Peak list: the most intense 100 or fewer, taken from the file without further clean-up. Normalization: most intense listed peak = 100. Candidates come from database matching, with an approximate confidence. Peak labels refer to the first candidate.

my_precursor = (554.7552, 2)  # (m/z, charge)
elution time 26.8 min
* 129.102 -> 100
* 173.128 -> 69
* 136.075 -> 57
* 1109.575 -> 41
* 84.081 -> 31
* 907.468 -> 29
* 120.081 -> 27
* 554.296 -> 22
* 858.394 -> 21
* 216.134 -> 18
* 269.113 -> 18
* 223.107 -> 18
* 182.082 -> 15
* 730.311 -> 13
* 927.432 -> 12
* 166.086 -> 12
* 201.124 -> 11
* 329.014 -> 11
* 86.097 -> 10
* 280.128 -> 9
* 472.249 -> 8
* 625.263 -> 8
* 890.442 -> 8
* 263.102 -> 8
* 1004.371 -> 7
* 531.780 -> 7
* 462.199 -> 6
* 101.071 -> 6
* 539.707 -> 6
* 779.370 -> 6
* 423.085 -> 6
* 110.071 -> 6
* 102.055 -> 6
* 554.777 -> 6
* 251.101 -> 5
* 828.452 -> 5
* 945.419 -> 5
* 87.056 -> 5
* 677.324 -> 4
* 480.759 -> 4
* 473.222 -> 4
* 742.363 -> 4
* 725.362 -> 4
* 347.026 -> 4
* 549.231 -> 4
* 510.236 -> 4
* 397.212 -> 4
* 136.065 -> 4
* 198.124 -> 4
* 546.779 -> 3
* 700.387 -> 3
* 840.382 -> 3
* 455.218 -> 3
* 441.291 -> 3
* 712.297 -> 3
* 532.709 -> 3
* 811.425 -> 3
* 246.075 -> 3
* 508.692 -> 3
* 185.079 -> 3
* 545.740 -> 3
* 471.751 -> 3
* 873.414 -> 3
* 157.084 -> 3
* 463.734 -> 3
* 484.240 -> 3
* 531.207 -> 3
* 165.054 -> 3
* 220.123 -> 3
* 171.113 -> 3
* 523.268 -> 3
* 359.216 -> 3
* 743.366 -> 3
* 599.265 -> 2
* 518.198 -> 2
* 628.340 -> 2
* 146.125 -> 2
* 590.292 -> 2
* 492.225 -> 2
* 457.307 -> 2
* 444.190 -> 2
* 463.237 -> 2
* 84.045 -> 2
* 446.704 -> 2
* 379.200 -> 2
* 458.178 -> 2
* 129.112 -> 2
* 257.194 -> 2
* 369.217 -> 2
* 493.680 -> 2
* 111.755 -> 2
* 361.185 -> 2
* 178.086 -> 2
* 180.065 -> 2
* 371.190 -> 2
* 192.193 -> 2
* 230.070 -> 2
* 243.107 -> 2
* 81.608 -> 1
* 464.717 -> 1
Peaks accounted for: 182.08 y1, 269.11 y2, 397.21 y3, 484.24 y4, 599.27 y5, 730.31 y6, 858.39 y7, 945.42 y8, 473.22 y8^2, 251.10 b2, 379.20 b3, 510.24 b4, 625.26 b5, 712.30 b6, 840.38 b7, 927.43 b8, 361.19 b3-18, 492.23 b4-18, 455.22 b8-18^2, 223.11 a2, 545.74 prec-18^2, 462.20 internal-SKMD, 84.08 immonium K-17, 136.08 immonium Y
First choice: YSKMDSKSY 99%
Elemental formula: C48H73N11O17S; Calculated mass: 1107.4907 Da; Intensity explained: 30%; Bond coverage: 8 of 8; From protein: Zinc finger CCCH domain-containing protein 4 (ZC3H4, Q9UPT8); Taxon: Homo sapiens; Neutral mass: 1107.496 Da

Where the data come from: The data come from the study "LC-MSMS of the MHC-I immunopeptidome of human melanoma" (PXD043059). The material is from Homo sapiens. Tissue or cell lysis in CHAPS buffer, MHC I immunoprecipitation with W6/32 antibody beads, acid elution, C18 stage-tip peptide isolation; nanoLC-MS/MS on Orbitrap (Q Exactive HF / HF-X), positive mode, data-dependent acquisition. Experimental condition: extract: MHC class I immunoprecipitated peptides. Data were acquired on peptides that had not been treated with a protease.